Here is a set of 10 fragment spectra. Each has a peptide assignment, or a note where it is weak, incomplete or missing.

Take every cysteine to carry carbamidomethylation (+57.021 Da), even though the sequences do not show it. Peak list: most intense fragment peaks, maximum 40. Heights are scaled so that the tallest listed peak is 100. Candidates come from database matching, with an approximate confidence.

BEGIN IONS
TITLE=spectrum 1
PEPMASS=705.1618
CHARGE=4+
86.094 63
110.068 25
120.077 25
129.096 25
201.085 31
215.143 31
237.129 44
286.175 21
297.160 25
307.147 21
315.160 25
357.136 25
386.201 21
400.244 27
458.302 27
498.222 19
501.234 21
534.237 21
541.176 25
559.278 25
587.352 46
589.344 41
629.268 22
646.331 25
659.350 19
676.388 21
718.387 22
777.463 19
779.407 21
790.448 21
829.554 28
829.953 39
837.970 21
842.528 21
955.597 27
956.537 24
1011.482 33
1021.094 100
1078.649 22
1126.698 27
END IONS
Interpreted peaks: 86.094 -> immonium L/I, 297.160 -> b3-H2O, 458.302 -> y4, 587.352 -> y5, 777.463 -> b7, 837.970 -> b15-NH3 2+, 1021.094 -> y18 2+, 1126.698 -> y10
Match: ISNIVHISNLVRPFTLGQLKELLGR
Reliability: 60%
Not ruled out: none of these, 40%
Measured neutral mass: 2816.618 Da

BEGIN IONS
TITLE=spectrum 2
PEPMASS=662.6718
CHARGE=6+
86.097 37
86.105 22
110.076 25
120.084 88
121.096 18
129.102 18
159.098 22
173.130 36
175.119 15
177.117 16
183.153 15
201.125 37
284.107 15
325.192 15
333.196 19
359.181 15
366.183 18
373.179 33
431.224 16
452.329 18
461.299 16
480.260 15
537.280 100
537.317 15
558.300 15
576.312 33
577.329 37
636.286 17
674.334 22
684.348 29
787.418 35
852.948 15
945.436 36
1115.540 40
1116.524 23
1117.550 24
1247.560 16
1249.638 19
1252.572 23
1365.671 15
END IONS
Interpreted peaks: 86.097 -> immonium L/I, 120.084 -> immonium F, 173.130 -> a2, 175.119 -> y1, 201.125 -> b2, 333.196 -> y3, 373.179 -> b4, 452.329 -> int KPIL, 480.260 -> y4, 537.280 -> y5, 674.334 -> y12-H2O 2+, 684.348 -> y6, 945.436 -> y8, 1115.540 -> y10, 1252.572 -> y11, 1365.671 -> y12
Match: LSGDWNPLHIDPNFASLAGFDKPILHGLCTFGFSAR
Reliability: 90%
Not ruled out: none in contention
Precursor error: +6.2 ppm
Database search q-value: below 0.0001
Measured neutral mass: 3969.987 Da

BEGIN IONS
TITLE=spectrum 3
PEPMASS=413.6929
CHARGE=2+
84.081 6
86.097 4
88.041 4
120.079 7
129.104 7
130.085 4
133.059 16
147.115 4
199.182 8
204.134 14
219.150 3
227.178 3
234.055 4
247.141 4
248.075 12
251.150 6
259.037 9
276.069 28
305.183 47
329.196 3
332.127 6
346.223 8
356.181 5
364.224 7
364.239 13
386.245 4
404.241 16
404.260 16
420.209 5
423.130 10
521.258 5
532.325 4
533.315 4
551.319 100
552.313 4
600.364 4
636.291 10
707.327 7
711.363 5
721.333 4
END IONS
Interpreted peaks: 84.081 -> immonium K-NH3, 88.041 -> a1, 120.079 -> immonium F, 129.104 -> y1-H2O, 130.085 -> y1-NH3, 147.115 -> y1, 204.134 -> y2, 248.075 -> a2, 276.069 -> b2, 305.183 -> y3, 356.181 -> y6 2+, 386.245 -> y4-H2O, 404.260 -> y4, 423.130 -> b3, 533.315 -> y5-H2O, 551.319 -> y5, 711.363 -> y6
Match: DCFVTGK
Reliability: 99%
Not ruled out: none in contention
Precursor error: +2.6 ppm
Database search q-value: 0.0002
Measured neutral mass: 825.371 Da

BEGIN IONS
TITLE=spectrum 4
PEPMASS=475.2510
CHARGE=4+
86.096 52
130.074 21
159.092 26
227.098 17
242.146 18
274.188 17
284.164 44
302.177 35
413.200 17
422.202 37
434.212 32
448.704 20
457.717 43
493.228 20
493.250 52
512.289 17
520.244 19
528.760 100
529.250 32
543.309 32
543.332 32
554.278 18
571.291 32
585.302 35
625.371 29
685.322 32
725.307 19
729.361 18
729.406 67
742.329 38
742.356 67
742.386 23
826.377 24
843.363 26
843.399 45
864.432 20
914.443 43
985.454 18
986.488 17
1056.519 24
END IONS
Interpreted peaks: 86.096 -> immonium L/I, 159.092 -> immonium W, 274.188 -> y2, 284.164 -> b3-H2O, 413.200 -> y7-H2O 2+, 422.202 -> y7 2+, 434.212 -> y3, 448.704 -> y8-H2O 2+, 457.717 -> y8 2+, 493.228 -> y9 2+, 520.244 -> y10-NH3 2+, 528.760 -> y10 2+, 543.309 -> b5, 585.302 -> y11 2+, 685.322 -> y5, 725.307 -> y6-NH3, 729.406 -> b6, 742.329 -> y6, 742.356 -> y13 2+, 826.377 -> y7-NH3, 843.399 -> y7, 914.443 -> y8, 985.454 -> y9, 1056.519 -> y10
Match: TSLIQWLAAATGNHCVR
Reliability: 99%
Not ruled out: none in contention
Precursor error: +6.3 ppm
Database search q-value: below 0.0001
Measured neutral mass: 1896.975 Da

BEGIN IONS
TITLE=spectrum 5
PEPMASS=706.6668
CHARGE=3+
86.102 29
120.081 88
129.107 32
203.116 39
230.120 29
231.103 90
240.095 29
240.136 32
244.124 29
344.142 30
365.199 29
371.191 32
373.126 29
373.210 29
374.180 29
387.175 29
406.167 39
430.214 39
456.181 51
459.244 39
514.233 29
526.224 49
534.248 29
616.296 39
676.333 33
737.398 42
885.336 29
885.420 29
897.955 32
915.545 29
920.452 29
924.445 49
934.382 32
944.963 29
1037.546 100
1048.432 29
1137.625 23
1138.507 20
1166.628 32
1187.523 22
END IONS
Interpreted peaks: 120.081 -> immonium F, 924.445 -> y7, 934.382 -> b8, 1037.546 -> y8
Match: TEPFEENSFLEQFMIEK
Reliability: 60%
Not ruled out: none of these, 40%
Measured neutral mass: 2116.979 Da

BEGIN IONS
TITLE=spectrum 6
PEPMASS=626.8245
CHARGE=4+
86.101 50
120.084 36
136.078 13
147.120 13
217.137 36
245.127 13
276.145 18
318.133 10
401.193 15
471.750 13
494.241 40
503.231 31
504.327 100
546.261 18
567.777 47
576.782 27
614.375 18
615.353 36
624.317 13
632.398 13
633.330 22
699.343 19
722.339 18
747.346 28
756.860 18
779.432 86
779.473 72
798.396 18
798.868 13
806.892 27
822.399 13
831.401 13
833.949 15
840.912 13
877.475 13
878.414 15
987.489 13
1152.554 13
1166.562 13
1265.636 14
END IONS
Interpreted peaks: 120.084 -> immonium F, 318.133 -> b3, 494.241 -> b9-H2O 2+, 503.231 -> b9 2+, 504.327 -> y4, 567.777 -> b10-H2O 2+, 576.782 -> b10 2+, 615.353 -> y5-NH3, 624.317 -> b11-H2O 2+, 633.330 -> b11 2+, 722.339 -> b7-H2O, 747.346 -> b13-H2O 2+, 779.432 -> y6, 806.892 -> b14 2+, 987.489 -> b9-H2O, 1152.554 -> b10, 1265.636 -> b11
Match: ESTIHTAHQFLMDTIFQPFLK
Reliability: 90%
Not ruled out: none in contention
Precursor error: +4.8 ppm
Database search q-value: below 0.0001
Measured neutral mass: 2503.269 Da

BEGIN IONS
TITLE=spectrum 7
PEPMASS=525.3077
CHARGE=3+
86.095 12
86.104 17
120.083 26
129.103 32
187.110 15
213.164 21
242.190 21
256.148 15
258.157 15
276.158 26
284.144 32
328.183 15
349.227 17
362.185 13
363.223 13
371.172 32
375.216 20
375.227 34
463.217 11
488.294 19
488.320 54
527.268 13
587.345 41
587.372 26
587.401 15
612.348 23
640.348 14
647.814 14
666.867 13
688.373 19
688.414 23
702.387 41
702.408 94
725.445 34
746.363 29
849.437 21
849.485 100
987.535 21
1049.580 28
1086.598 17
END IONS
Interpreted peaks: 86.095 -> immonium L/I, 120.083 -> immonium F, 129.103 -> y1-H2O, 242.190 -> b2, 256.148 -> int PW-CO, 276.158 -> y2, 284.144 -> int PW, 363.223 -> b6 2+, 371.172 -> int PWS, 375.227 -> y3, 488.320 -> y4, 587.372 -> y5, 612.348 -> b5, 666.867 -> y11 2+, 702.408 -> y6, 725.445 -> b6, 849.485 -> y7, 987.535 -> b8, 1049.580 -> y9, 1086.598 -> b9
Match: LKPWSLFDVLVEK
Reliability: 99%
Not ruled out: none in contention
Precursor error: +6.2 ppm
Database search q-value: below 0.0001
Measured neutral mass: 1572.901 Da

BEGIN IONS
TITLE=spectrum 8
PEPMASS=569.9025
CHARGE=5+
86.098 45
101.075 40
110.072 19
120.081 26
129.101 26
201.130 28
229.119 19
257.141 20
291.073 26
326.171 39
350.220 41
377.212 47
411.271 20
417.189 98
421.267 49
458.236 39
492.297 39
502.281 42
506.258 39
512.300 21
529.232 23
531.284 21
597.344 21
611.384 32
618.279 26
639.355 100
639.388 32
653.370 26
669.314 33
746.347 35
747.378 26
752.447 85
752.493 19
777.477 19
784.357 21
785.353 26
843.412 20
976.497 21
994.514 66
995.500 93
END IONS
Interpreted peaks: 86.098 -> immonium L/I, 110.072 -> immonium H, 120.081 -> immonium F, 326.171 -> int PLD, 350.220 -> b3, 492.297 -> b5, 618.279 -> int PLDYE, 639.355 -> b6, 669.314 -> y5, 752.447 -> b7
Match: VLHAAFIPFGDITDIQIPLDYETEK
Reliability: 60%
Not ruled out: none of these, 40%
Measured neutral mass: 2844.476 Da

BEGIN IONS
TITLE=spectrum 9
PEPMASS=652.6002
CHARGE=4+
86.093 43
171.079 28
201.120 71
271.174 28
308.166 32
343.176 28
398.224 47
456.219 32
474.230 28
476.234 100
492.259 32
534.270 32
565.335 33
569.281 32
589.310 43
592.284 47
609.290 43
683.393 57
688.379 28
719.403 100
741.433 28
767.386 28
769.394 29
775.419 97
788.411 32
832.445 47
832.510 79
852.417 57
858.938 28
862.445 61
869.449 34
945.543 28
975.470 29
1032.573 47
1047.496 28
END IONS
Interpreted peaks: 476.234 -> y3, 565.335 -> b11 2+, 589.310 -> y4, 688.379 -> y5, 719.403 -> b7, 775.419 -> y6, 788.411 -> y14 2+, 862.445 -> y7
Match: KVSSLFGILSPSSDLTLSSVLWDR
Reliability: 90%
Not ruled out: none in contention
Precursor error: -9.1 ppm
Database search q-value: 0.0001
Measured neutral mass: 2606.372 Da

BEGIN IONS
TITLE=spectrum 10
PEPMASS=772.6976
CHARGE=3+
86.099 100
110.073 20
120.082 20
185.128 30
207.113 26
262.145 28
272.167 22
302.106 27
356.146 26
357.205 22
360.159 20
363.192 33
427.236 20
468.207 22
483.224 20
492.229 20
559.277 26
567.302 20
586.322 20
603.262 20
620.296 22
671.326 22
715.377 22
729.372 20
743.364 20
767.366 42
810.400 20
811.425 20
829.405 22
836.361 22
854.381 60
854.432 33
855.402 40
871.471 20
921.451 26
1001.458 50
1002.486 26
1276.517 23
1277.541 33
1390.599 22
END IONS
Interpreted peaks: 86.099 -> immonium L/I, 120.082 -> immonium F, 185.128 -> b2, 262.145 -> y2, 363.192 -> y3, 468.207 -> b5-H2O, 492.229 -> y4, 603.262 -> y5-NH3, 620.296 -> y5, 767.366 -> y6, 810.400 -> b9-H2O, 854.381 -> y7, 1001.458 -> y8, 1276.517 -> y10
Match: ALADDVVGSVLDCFSFQETDK
Reliability: 90%
Not ruled out: none in contention
Precursor error: +3.5 ppm
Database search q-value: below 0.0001
Measured neutral mass: 2315.071 Da

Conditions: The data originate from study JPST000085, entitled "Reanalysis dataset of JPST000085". The sample is from Homo sapiens. The protease used was trypsin. Instrument | TripleTOF 5600.